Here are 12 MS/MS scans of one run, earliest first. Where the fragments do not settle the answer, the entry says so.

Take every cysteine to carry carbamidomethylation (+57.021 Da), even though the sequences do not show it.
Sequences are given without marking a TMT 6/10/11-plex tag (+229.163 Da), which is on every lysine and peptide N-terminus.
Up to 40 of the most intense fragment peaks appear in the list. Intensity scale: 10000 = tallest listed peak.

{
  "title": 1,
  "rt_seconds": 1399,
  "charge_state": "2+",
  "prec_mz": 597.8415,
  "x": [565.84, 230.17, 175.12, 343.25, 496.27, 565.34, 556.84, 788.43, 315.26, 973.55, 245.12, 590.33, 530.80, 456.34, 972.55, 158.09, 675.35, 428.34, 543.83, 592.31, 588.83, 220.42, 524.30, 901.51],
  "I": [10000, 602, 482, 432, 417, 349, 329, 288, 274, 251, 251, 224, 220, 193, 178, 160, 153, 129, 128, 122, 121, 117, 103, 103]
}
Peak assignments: 158.09 = y1-NH3, 175.12 = y1, 230.17 = whole tag, 245.12 = y2-NH3, 315.26 = a1, 343.25 = b1, 428.34 = a2, 456.34 = b2, 565.84 = parent-CH4SO^2, 588.83 = parent-H2O^2, 592.31 = y6, 675.35 = y7-CH4SO, 788.43 = y8-CH4SO
Match: LLM(+15.99)ASTASR (confidence 0.90)

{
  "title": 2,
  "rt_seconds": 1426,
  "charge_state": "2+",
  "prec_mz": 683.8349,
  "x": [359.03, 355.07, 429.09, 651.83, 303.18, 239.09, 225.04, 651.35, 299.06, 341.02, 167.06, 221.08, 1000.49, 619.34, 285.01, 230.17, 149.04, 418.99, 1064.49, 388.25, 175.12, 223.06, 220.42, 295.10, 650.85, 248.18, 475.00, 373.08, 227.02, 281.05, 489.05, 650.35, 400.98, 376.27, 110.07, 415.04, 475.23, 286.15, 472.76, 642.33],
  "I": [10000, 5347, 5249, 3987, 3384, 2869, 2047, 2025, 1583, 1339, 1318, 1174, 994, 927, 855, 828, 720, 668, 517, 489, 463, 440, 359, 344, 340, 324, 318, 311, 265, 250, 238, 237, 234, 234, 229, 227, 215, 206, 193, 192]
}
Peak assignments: 175.12 = y1, 230.17 = whole tag, 286.15 = y2-NH3, 303.18 = y2, 388.25 = a1, 475.23 = y4, 651.83 = parent-CH4SO^2, 1000.49 = b7-CH4SO, 1064.49 = b7
Match: WM(+15.99)VTEGDQR (confidence 0.90)

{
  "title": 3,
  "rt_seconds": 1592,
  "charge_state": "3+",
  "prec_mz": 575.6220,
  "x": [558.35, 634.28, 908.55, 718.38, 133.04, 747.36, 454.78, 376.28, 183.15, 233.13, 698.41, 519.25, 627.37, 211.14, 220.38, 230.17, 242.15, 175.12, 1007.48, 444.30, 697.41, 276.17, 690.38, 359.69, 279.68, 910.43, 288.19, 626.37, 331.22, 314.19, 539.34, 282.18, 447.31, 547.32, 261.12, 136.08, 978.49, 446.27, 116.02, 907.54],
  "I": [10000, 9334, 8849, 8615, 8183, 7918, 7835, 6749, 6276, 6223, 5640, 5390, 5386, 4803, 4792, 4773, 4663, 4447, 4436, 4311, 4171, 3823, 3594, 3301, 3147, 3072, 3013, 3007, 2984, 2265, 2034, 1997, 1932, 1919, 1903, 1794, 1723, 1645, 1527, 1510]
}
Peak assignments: 133.04 = C(cam) immonium, 136.08 = Y immonium, 175.12 = y1, 230.17 = whole tag, 276.17 = y2, 331.22 = b1, 444.30 = b2, 519.25 = y4, 558.35 = b3, 634.28 = y5, 690.38 = a4, 718.38 = b4, 747.36 = y6, 910.43 = y7, 978.49 = b6, 1007.48 = y8
Match: TLNCPYIDNETR (confidence 0.99)

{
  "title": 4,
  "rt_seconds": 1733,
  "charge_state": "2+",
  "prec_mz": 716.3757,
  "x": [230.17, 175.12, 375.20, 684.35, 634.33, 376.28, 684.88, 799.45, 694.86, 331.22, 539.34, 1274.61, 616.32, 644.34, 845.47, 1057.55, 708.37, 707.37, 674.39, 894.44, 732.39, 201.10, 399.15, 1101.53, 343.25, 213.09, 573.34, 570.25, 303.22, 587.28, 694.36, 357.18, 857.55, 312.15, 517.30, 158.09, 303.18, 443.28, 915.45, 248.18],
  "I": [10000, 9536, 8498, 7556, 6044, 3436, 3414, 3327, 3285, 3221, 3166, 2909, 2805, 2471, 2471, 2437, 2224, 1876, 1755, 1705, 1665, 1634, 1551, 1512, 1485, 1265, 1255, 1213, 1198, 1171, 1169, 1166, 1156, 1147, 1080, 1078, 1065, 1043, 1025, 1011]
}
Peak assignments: 158.09 = y1-NH3, 175.12 = y1, 230.17 = whole tag, 303.22 = a1, 331.22 = b1, 375.20 = y3, 517.30 = b2, 570.25 = y5-NH3, 587.28 = y5, 707.37 = parent-H2O^2, 732.39 = b5, 845.47 = b6, 915.45 = y9, 1057.55 = b8, 1101.53 = y10
Match: TWGGTIPDAER (confidence 0.99)

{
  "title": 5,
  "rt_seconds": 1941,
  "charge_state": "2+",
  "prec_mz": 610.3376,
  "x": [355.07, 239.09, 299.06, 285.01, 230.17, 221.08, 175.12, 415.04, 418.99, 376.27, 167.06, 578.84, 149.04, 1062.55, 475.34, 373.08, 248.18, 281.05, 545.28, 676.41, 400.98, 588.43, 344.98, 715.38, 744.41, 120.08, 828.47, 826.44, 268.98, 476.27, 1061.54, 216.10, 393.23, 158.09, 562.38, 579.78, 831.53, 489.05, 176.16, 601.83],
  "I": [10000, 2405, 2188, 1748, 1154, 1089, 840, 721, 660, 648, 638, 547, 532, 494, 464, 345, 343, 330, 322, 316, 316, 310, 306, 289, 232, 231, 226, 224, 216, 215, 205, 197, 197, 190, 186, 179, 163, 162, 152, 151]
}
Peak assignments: 158.09 = y1-NH3, 175.12 = y1, 230.17 = whole tag, 476.27 = y4, 601.83 = parent-NH3^2, 744.41 = b5
Match: QGLSELMGR (confidence 0.90)

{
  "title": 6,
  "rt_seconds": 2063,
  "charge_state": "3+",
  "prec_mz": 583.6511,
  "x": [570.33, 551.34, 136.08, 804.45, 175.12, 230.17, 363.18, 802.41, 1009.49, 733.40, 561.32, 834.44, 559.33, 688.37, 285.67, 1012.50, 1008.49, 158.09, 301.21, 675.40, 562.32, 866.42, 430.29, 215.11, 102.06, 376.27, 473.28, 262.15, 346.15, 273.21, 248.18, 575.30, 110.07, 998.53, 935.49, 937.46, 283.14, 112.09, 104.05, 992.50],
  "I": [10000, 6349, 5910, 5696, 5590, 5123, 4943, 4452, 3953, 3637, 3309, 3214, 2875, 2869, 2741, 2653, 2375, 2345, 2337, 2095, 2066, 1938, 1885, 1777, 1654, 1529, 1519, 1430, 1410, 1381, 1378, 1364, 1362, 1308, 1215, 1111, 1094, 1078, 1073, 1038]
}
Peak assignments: 102.06 = E immonium, 112.09 = R-NH3 immonium, 136.08 = Y immonium, 158.09 = y1-NH3, 175.12 = y1, 230.17 = whole tag, 283.14 = int(PGQ), 285.67 = y5^2, 430.29 = b2, 473.28 = y4, 559.33 = b3, 570.33 = y5, 688.37 = b4, 733.40 = y6, 802.41 = b5, 834.44 = y7, 998.53 = b7-H2O
Match: SIEENLTYPGQIR (confidence 0.99)
Probable co-eluting peptide: AFNLEMGR, charge 2, m/z 583.81; its peaks: 363.18 = y3, 562.32 = b3, 675.40 = b4, 804.45 = b5, 866.42 = y7, 935.49 = b6, 992.50 = b7

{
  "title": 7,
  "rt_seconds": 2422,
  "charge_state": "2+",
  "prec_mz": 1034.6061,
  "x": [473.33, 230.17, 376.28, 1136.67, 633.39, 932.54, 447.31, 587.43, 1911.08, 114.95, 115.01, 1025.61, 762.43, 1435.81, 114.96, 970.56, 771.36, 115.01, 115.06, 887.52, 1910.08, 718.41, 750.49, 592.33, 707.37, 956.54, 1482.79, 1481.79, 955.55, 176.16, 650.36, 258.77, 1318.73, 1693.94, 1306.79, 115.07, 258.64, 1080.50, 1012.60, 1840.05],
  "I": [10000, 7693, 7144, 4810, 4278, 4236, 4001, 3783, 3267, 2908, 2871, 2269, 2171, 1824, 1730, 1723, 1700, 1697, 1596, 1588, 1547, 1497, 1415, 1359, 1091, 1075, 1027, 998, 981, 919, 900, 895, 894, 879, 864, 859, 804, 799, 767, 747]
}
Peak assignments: 230.17 = whole tag, 376.28 = y1, 447.31 = y2, 587.43 = b1, 633.39 = y3, 718.41 = b9^2, 750.49 = b2, 762.43 = y4, 932.54 = y6, 1025.61 = parent-H2O^2, 1136.67 = b6, 1306.79 = b8, 1318.73 = y10, 1435.81 = b9, 1481.79 = y11, 1482.79 = y11 13C
Match: KYTGLDAVEWAK (confidence 0.99)

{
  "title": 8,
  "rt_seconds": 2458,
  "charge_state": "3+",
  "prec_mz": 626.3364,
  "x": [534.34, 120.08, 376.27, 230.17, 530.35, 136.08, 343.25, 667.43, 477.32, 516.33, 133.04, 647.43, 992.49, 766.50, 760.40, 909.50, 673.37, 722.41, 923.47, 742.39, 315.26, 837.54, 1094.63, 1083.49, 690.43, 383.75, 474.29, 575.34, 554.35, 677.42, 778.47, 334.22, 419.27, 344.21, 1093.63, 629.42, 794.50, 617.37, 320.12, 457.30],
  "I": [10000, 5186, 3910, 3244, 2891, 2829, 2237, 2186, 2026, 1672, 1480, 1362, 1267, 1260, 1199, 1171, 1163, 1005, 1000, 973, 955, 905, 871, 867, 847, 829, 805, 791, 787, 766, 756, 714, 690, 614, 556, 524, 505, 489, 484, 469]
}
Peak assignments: 120.08 = F immonium, 133.04 = C(cam) immonium, 136.08 = Y immonium, 230.17 = whole tag, 344.21 = b1, 376.27 = y1, 457.30 = b2, 477.32 = y2, 516.33 = a3, 534.34 = y3, 629.42 = y4-H2O, 647.43 = y4, 673.37 = b4, 742.39 = b5-H2O, 760.40 = b5, 794.50 = y5, 923.47 = b6, 1083.49 = b7
Match: NISESYCFLGTK (confidence 0.99)
Probable co-eluting peptide: IMTFPGK, charge 2, m/z 626.38; its peaks: 474.29 = b2, 530.35 = y3, 575.34 = b3, 677.42 = y4, 722.41 = b4, 778.47 = y5, 909.50 = y6

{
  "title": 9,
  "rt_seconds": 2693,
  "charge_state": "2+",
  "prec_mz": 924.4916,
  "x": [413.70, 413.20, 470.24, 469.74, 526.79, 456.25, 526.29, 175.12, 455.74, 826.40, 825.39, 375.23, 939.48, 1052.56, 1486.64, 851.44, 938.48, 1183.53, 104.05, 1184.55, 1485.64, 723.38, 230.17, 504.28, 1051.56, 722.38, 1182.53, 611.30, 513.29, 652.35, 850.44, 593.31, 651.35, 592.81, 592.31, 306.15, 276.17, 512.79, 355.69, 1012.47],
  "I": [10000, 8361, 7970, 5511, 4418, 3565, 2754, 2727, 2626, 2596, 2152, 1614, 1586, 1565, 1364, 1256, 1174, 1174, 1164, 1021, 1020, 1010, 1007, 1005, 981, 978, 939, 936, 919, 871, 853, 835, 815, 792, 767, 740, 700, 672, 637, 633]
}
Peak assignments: 104.05 = M immonium, 175.12 = y1, 230.17 = whole tag, 276.17 = y2
Match: GSLAMVVLQGEEETR (confidence 0.60)

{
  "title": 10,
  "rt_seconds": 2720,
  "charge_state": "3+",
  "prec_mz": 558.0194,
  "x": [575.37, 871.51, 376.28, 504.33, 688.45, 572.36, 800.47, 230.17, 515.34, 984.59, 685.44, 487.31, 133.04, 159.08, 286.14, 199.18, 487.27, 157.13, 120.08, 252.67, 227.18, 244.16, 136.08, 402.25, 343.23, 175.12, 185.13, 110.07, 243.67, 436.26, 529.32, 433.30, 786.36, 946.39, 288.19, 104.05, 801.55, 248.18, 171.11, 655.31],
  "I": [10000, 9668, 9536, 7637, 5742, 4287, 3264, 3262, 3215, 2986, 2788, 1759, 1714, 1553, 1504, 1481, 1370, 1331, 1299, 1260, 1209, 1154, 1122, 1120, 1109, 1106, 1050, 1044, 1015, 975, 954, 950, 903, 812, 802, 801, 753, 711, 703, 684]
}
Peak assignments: 157.13 = int(AI-CO), 171.11 = int(IG), 185.13 = int(AI), 199.18 = int(IL-CO), 227.18 = int(IL), 230.17 = whole tag, 244.16 = y2-NH3^2, 252.67 = y2^2, 286.14 = int(GLD), 288.19 = y3^2, 376.28 = y1, 402.25 = b2, 487.31 = y2-NH3, 504.33 = y2, 515.34 = b3, 572.36 = b4, 575.37 = y3, 685.44 = b5, 688.45 = y4, 800.47 = b6, 871.51 = b7, 984.59 = b8
Match: TAIGLDAILAQK (confidence 0.99)

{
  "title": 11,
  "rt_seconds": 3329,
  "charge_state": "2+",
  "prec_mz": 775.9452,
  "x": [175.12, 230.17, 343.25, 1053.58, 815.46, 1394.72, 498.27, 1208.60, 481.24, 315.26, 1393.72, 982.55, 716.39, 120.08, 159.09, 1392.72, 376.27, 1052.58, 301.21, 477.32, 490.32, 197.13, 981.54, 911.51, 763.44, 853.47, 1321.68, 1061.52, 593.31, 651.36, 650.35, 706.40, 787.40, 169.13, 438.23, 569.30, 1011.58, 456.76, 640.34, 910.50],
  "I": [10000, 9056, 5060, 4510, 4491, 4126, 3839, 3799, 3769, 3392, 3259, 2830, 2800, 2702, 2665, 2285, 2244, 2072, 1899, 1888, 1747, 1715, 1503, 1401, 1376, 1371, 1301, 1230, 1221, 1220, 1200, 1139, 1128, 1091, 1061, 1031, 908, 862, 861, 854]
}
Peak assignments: 120.08 = F immonium, 175.12 = y1, 230.17 = whole tag, 301.21 = b1, 593.31 = b3, 706.40 = b4, 853.47 = b5
Match: AYELFPILAER (confidence 0.99)
Probable co-eluting peptide: LFCLFAAPPER, charge 2, m/z 775.43; its peaks: 490.32 = b2, 498.27 = y4, 569.30 = y5, 640.34 = y6, 650.35 = b3, 763.44 = b4, 910.50 = b5, 981.54 = b6, 1052.58 = b7

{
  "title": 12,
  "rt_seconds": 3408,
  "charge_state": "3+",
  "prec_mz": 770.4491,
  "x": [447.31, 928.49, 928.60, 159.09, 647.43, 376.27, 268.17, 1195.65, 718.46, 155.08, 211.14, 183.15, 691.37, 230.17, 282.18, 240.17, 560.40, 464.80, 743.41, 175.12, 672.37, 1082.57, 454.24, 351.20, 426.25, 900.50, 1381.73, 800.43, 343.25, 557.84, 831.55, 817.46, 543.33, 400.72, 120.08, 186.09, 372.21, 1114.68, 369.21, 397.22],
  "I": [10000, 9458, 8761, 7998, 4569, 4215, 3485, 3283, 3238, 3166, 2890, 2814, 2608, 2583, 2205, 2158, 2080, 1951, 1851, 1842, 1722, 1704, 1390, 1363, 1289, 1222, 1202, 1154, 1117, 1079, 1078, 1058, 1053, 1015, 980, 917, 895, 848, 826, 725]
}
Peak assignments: 155.08 = int(PG), 159.09 = W immonium, 183.15 = int(PL-CO), 186.09 = int(GQ), 211.14 = int(PL), 230.17 = whole tag, 268.17 = int(PGL), 282.18 = int(PLA), 369.21 = int(PLAS), 376.27 = y1, 397.22 = int(LWP), 447.31 = y2, 454.24 = int(PGLW), 464.80 = y7^2, 543.33 = b3, 557.84 = y8^2, 560.40 = y3, 647.43 = y4, 672.37 = b4, 718.46 = y5, 743.41 = b5, 800.43 = b6, 831.55 = y6, 900.50 = a7, 928.49 = b7, 928.60 = y7, 1082.57 = b9, 1114.68 = y8, 1195.65 = b10, 1381.73 = b11
Match: ALEEAGQPGLWPLASIAK (confidence 0.98)

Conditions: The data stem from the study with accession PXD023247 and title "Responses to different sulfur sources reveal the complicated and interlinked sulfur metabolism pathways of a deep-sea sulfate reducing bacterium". Derived from Oceanidesulfovibrio marinus. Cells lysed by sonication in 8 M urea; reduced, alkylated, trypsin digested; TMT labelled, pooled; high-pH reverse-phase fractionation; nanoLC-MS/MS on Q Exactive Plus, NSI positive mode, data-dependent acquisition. Recorded for this sample: run type: fraction series; strain: CS1; material: cells. The peptides come from proteins digested with trypsin. Mass spectrometer Q Exactive Plus, fragmentation HCD.